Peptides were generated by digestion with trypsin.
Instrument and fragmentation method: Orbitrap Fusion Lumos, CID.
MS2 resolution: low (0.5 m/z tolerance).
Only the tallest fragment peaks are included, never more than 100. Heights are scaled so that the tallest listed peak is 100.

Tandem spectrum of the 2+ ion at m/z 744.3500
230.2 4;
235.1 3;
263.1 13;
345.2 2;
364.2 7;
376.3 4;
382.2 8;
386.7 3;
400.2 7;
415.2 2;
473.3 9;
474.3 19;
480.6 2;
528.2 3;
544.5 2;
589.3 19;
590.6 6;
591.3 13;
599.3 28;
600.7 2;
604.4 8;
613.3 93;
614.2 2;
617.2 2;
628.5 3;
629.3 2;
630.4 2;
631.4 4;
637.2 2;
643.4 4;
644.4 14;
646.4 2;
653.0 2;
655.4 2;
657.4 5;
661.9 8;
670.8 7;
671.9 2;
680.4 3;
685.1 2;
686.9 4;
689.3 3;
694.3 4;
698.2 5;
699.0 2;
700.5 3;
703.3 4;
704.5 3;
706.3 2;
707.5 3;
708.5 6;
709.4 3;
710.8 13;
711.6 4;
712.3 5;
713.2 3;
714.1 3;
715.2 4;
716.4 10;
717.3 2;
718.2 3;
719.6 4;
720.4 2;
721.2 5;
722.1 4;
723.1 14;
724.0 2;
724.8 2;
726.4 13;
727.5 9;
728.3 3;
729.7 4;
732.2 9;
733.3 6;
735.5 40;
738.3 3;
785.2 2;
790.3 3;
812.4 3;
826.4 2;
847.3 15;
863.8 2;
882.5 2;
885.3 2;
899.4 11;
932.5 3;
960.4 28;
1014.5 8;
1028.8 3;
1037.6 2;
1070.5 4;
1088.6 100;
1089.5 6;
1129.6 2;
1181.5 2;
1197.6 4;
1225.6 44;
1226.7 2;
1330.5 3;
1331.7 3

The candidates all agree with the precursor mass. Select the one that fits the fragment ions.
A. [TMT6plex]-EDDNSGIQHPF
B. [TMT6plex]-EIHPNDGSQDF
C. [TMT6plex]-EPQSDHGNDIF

Which one? A, [TMT6plex]-EDDNSGIQHPF. b and y ions matched: 18 for A, 4 for B and 2 for C.

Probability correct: 99%
Matched peaks:
b8: 1088.6
b9 2+: 613.3
b9: 1225.6
parent-H2O 2+: 735.5
b7: 960.4
b3: 589.3
b2: 474.3
b6: 847.3
y2: 263.1
y8: 899.4
y3-H2O: 382.2
b9-H2O 2+: 604.4
b10 2+: 661.9
y9: 1014.5
y3: 400.2
b8 iso1: 1089.5
a9: 1197.6
b8-H2O: 1070.5
b4: 703.3
b5: 790.3
y4: 528.2
a7: 932.5
y10: 1129.6
b9 iso1: 1226.7
y8-NH3: 882.5